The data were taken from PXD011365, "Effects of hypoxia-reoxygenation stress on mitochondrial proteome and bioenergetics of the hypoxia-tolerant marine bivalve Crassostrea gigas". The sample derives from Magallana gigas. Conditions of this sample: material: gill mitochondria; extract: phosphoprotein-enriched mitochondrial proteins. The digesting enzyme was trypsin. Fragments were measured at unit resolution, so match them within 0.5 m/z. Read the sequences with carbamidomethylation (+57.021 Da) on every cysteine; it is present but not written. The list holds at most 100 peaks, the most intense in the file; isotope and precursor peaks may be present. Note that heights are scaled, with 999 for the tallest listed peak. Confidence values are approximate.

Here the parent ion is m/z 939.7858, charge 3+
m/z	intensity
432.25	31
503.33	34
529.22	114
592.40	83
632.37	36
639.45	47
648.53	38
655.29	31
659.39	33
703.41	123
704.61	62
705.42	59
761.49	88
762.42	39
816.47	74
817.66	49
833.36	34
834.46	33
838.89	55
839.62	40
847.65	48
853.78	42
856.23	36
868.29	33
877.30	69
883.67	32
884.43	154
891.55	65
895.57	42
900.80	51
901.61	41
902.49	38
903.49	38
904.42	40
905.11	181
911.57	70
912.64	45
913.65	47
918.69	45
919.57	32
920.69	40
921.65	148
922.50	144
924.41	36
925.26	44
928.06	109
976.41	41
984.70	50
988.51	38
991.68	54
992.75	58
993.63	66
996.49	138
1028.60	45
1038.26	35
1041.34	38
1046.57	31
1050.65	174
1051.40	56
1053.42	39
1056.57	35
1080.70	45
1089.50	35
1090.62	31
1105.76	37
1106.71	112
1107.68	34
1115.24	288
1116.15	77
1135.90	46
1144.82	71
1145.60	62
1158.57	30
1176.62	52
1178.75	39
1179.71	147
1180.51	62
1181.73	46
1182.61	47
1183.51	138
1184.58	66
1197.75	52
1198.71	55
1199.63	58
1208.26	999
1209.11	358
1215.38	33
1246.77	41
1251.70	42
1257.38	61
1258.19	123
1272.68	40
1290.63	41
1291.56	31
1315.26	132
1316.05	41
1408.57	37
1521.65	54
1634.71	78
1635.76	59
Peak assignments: {"432.25": "y3", "529.22": "y4", "592.40": "y10(2+)", "659.39": "b6", "761.49": "b14(2+)", "921.65": "y16(2+)", "976.41": "b9", "1183.51": "y10", "1184.58": "y10+i", "1408.57": "b13", "1521.65": "b14", "1634.71": "b15", "1635.76": "b15+i"}
Leading candidate: TPSFPEPYGSDVMILPLNDSQPQER, 0.90
Chemical formula: C124H189N31O42S
Calculated mass: 2816.3327 Da
Cleavages seen: 7 of 24
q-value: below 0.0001
Stretches of unproven order: T1-E6, P7-G9, S10-M13, P16-Q21, Q23-R25